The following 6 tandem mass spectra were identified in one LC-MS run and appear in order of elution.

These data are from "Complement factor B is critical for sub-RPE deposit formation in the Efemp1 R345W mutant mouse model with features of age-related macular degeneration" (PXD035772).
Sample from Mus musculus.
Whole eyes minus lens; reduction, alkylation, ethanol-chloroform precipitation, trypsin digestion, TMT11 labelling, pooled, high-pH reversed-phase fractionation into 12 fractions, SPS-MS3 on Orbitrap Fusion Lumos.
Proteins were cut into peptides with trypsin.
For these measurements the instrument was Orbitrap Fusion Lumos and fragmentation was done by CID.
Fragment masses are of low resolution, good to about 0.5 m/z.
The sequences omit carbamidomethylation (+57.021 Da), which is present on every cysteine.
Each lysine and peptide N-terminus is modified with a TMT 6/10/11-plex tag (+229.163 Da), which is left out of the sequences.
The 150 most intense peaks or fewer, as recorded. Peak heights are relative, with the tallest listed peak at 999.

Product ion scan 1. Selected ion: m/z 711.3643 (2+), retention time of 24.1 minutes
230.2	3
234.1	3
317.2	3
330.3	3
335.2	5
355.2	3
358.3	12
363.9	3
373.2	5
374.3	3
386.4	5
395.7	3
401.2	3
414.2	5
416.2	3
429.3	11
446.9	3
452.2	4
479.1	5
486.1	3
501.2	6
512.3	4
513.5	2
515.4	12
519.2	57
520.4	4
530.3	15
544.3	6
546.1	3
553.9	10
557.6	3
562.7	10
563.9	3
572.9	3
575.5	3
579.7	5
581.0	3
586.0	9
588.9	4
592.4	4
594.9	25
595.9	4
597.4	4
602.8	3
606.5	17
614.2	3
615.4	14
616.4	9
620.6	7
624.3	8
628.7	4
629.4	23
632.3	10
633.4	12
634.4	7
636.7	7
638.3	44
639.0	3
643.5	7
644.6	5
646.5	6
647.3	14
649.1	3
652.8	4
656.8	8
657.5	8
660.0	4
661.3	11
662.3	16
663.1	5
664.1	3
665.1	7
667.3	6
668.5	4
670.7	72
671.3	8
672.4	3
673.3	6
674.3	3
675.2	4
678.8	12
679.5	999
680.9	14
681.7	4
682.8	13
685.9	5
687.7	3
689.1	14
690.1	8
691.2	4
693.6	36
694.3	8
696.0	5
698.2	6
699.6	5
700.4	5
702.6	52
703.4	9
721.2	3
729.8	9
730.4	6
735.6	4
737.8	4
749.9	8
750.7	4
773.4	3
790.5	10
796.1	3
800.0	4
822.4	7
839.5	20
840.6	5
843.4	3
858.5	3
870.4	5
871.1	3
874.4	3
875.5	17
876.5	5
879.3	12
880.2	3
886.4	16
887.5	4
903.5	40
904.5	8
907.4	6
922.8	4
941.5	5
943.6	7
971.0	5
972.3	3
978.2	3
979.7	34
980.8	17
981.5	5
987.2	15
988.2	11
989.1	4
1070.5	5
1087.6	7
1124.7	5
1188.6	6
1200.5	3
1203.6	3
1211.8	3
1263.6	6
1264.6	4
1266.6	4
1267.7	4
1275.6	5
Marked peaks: 519.2 (y5) | 903.5 (b5) | 594.9 (b8++ +PST) | 638.3 (b9++ +S) | 629.4 (b9-H2O++) | 702.6 (precursor-H2O++) | 520.4 (y5 M+1) | 904.5 (b5 M+1)
Peptide call: REQM(+15.99)LPSTSQ
Estimated confidence: 0.90
Taxon: Mus musculus | Observed mass: 1420.714 Da

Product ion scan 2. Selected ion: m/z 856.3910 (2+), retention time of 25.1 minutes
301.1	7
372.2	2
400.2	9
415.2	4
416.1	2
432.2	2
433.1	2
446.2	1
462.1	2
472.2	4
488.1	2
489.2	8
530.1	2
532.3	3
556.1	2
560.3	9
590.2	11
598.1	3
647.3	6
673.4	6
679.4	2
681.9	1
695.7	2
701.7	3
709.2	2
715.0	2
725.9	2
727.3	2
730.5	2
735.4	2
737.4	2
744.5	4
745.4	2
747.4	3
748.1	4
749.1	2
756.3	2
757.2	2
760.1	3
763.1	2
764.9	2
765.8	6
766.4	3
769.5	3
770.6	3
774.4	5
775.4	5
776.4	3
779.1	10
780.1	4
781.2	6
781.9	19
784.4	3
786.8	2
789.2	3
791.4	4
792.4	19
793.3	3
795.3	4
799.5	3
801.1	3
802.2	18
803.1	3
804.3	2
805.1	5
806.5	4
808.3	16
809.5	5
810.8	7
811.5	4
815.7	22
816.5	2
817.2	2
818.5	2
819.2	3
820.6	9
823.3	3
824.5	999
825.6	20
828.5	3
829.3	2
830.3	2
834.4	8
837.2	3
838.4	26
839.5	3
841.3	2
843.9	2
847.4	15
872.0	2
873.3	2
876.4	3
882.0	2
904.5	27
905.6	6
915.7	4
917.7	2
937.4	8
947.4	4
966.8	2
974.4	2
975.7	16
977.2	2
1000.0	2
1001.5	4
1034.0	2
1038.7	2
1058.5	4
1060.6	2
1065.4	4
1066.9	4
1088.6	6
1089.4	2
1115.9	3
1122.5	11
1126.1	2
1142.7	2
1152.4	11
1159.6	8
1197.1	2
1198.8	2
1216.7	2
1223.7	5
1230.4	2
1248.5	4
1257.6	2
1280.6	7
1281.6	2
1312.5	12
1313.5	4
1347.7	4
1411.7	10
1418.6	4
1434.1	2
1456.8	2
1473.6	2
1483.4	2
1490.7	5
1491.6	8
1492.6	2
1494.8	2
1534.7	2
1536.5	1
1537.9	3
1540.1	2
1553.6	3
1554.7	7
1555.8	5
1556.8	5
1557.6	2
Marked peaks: 904.5 (b6) | 905.6 (b6 M+1)
Peptide call: AVCSQEAM(+15.99)TGPCR
Estimated confidence: 0.90
Observed mass: 1710.767 Da

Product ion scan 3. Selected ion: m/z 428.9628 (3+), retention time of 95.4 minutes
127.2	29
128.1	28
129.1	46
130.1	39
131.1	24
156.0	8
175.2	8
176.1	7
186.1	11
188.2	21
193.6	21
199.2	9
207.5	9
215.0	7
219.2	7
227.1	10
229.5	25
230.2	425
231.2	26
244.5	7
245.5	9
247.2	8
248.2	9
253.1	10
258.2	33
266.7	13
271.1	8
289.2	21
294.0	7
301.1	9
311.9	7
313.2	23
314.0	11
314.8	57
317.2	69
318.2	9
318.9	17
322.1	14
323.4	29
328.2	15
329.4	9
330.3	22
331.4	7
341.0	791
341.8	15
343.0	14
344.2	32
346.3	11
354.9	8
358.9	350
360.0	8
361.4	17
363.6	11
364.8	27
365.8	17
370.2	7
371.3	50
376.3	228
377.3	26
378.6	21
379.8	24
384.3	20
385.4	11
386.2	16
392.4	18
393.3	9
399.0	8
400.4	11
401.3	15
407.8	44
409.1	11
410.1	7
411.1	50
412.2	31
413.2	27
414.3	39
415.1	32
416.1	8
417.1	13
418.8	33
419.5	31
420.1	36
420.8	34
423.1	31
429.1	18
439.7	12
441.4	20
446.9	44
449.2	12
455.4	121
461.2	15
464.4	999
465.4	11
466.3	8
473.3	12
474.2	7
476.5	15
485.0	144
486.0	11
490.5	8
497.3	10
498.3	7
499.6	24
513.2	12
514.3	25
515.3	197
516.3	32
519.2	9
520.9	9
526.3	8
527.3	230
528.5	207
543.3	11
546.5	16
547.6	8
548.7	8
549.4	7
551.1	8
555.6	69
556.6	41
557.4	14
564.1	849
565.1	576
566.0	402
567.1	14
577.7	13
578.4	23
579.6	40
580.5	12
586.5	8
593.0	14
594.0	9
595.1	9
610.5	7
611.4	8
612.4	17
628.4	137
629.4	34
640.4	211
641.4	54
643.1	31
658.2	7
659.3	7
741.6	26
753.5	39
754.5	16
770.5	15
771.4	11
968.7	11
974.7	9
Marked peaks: 376.3 (y1 +K) | 379.8 (y4++ +LIR) | 485.0 (y6++ +PL) | 317.2 (b1 +S) | 414.3 (b2 +P) | 527.3 (b3 +L) | 640.4 (b4 +L) | 753.5 (b5 +I) | 455.4 (b6++ +R) | 515.3 (y2-NH3) | 628.4 (y3-NH3) | 289.2 (a1) | 516.3 (y2-NH3 M+1) | 629.4 (y3-NH3 M+1) | 641.4 (b4 M+1) | 754.5 (b5 M+1)
Peptide call: SPLLIRK
Estimated confidence: 0.99
Taxon: Mus musculus | Observed mass: 1283.867 Da

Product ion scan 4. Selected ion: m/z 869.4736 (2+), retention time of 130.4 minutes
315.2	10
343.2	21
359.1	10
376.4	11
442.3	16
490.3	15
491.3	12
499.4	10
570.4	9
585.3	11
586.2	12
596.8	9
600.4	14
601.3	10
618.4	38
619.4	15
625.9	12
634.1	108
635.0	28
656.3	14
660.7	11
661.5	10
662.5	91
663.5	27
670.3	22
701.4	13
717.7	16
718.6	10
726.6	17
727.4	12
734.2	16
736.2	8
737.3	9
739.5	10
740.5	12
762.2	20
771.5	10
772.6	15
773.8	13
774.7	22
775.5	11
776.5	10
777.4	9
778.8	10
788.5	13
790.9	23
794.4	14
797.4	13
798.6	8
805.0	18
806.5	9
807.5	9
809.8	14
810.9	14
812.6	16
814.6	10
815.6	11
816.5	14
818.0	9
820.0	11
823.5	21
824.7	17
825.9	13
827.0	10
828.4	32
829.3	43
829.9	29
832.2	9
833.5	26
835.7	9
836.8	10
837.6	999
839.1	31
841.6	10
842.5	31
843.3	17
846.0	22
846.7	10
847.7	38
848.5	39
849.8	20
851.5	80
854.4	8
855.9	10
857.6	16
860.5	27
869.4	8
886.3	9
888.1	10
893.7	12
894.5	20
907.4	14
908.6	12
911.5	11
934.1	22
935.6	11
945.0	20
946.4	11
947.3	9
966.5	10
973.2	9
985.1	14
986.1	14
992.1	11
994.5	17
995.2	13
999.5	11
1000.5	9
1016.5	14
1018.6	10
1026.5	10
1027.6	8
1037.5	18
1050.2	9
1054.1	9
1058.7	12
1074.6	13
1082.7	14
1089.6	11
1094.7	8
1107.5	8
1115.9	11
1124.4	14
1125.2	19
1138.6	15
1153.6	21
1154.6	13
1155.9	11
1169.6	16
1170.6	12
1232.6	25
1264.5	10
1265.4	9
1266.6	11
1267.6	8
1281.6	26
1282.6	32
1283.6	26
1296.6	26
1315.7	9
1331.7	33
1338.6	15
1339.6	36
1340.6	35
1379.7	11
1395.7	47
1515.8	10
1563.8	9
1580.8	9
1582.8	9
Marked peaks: 1296.6 (y12) | 1395.7 (y13 +V) | 343.2 (b1 +I) | 1153.6 (b9) | 1232.6 (b10-H2O) | 860.5 (precursor-H2O++) | 1154.6 (b9 M+1)
Peptide call: IVGTTAYM(+15.99)APEALR
Estimated confidence: 0.90
Taxon: Mus musculus | Observed mass: 1736.933 Da

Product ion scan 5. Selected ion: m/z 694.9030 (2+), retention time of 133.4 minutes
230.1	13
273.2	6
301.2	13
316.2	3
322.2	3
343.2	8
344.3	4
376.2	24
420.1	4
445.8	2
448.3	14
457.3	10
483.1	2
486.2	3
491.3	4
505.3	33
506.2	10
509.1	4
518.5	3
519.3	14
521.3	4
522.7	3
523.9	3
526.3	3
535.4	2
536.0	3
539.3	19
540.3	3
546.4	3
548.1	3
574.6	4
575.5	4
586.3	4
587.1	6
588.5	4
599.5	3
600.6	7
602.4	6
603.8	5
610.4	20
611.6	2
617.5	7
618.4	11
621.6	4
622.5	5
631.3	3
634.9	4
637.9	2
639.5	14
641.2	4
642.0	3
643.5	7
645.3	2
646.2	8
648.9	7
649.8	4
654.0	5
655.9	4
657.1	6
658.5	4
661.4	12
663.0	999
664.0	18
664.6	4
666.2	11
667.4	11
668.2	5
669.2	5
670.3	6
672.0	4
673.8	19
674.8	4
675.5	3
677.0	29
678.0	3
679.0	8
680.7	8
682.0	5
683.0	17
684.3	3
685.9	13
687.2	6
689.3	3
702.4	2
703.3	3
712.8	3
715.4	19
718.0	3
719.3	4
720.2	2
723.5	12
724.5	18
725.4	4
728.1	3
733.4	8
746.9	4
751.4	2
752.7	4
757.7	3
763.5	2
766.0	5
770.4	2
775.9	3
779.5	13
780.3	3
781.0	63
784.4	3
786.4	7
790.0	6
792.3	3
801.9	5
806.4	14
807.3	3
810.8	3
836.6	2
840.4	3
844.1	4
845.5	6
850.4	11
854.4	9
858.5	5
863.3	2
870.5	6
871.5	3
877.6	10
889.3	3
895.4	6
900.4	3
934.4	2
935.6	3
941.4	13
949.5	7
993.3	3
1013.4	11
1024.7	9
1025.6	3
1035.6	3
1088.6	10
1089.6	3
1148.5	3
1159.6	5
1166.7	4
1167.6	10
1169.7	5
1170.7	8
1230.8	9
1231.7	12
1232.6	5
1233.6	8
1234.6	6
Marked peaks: 376.2 (y1 +K)
Peptide call: AFAM(+15.99)IAYK
Estimated confidence: 0.90
Taxon: Mus musculus | Observed mass: 1387.791 Da

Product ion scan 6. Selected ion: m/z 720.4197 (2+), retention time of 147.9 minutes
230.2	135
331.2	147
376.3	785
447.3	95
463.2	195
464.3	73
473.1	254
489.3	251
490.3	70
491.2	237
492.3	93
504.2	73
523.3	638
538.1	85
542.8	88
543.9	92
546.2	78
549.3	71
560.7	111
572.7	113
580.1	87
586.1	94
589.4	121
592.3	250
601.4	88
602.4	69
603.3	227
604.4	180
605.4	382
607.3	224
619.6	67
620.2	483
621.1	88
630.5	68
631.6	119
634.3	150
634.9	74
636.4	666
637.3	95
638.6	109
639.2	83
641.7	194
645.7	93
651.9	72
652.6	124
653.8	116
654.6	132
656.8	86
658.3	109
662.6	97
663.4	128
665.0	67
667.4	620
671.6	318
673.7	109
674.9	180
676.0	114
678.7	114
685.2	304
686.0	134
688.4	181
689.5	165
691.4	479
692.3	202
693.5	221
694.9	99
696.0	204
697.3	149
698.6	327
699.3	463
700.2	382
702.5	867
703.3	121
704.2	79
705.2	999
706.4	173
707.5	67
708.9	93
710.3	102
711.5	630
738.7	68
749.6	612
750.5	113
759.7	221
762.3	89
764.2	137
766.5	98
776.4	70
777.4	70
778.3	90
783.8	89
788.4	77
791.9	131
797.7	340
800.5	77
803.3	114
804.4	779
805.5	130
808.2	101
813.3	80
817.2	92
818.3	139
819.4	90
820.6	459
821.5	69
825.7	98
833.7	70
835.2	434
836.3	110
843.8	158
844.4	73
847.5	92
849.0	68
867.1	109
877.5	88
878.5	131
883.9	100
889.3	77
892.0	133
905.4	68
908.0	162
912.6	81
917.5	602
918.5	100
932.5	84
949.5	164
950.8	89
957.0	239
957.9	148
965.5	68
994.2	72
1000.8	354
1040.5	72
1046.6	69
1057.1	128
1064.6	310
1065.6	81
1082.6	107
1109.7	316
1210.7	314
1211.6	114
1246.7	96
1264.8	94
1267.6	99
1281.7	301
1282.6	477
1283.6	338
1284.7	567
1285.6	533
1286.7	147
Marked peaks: 376.3 (y1 +K) | 523.3 (y2 +F) | 636.4 (y3 +L) | 749.6 (y4 +L) | 820.6 (y5 +A) | 949.5 (y6 +E) | 1109.7 (y7 +C) | 331.2 (b1 +T) | 491.2 (b2 +C) | 620.2 (b3 +E) | 691.4 (b4 +A) | 804.4 (b5 +L) | 917.5 (b6 +L) | 1064.6 (b7 +F) | 1046.6 (b7-H2O) | 463.2 (a2) | 592.3 (a3) | 776.4 (a5) | 711.5 (precursor-H2O++) | 492.3 (b2 M+1) | 621.1 (b3 M+1) | 637.3 (y3 M+1) | 692.3 (b4 M+1) | 750.5 (y4 M+1) | 805.5 (b5 M+1) | 821.5 (y5 M+1) | 918.5 (b6 M+1) | 1065.6 (b7 M+1)
Peptide call: TCEALLFK
Estimated confidence: 0.99
Taxon: Mus musculus | Observed mass: 1438.825 Da